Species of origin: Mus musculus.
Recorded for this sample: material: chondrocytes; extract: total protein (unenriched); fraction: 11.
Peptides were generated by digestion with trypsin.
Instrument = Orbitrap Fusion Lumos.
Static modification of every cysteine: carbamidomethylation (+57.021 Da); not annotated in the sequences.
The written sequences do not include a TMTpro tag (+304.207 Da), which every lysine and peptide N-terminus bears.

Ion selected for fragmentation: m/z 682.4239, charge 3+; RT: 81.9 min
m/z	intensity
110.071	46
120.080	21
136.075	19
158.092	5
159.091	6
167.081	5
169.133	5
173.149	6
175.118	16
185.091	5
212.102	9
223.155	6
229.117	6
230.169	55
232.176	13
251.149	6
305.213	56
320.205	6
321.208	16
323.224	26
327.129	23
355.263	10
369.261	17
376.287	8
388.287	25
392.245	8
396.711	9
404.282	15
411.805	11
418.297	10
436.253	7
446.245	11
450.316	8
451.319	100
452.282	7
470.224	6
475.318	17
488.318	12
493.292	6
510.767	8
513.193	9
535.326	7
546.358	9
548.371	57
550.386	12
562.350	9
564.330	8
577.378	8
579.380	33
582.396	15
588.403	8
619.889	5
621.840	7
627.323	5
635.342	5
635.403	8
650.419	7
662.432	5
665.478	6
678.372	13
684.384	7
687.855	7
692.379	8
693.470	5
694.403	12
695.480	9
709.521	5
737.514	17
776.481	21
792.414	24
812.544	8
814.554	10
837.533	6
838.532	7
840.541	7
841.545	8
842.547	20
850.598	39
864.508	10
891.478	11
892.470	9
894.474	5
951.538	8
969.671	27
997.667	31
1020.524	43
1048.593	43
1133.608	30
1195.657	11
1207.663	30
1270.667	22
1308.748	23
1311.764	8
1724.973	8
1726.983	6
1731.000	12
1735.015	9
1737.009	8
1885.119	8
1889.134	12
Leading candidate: KLFPSGLDQK [very high]
Modifications: only the fixed ones
Calculated mass: 2044.2502 Da
Explained intensity: 32%
Bond coverage: 9 of 9
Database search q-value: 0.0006
Specificity: one end was not made by the enzyme
Order taken from the database: none
Annotation: y1 (451.319) | y2 (579.380) | y3 (694.403) | y5 (864.508) | y6 (951.538) | y7 (1048.593) | y8 (1195.657) | y9 (1308.748) | b1 (737.514) | b1(2+) (369.261) | b2 (850.598) | b3 (997.667) | b6(2+) (619.889) | y2-NH3 (562.350) | a1 (709.521) | a3 (969.671) | int PSGLD (470.224) | imm. F (120.080) | whole tag (305.213)